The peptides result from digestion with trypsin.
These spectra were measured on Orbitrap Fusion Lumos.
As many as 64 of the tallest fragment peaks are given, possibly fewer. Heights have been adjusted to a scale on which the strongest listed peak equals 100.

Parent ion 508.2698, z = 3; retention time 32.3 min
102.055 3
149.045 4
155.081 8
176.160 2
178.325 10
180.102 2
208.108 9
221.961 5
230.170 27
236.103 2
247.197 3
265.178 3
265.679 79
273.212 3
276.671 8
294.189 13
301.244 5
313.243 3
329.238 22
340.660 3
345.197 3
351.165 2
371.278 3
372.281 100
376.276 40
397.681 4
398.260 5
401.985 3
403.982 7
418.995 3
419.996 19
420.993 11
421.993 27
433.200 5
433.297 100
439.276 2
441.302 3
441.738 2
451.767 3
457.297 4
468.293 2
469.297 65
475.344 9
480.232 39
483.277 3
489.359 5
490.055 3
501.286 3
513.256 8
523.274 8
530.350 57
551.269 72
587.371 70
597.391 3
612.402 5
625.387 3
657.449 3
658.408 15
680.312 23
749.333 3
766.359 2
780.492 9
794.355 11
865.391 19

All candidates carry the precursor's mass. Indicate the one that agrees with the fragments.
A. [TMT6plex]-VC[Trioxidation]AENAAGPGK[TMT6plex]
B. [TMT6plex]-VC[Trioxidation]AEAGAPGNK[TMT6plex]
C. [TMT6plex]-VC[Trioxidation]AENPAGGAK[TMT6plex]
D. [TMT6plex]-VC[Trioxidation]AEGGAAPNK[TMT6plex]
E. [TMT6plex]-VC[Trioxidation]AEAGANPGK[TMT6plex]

[TMT6plex]-VC[Trioxidation]AENAAGPGK[TMT6plex], labeled A. Per candidate, the matched b and y ions number 13 for A, 5 for B, 6 for C, 10 for D and 8 for E.

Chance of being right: 0.90
Peaks accounted for:
m/z 433.297: y2
m/z 265.679: y3^2
m/z 551.269: b3
m/z 587.371: y4
m/z 530.350: y3
m/z 376.276: y1
m/z 480.232: b2
m/z 230.170: cleaved tag
m/z 680.312: b4
m/z 329.238: b1
m/z 865.391: b6
m/z 658.408: y5
m/z 294.189: y4^2
m/z 794.355: b5
m/z 155.081: int GP
m/z 523.274: a3
m/z 301.244: a1
m/z 102.055: immonium E
m/z 766.359: a5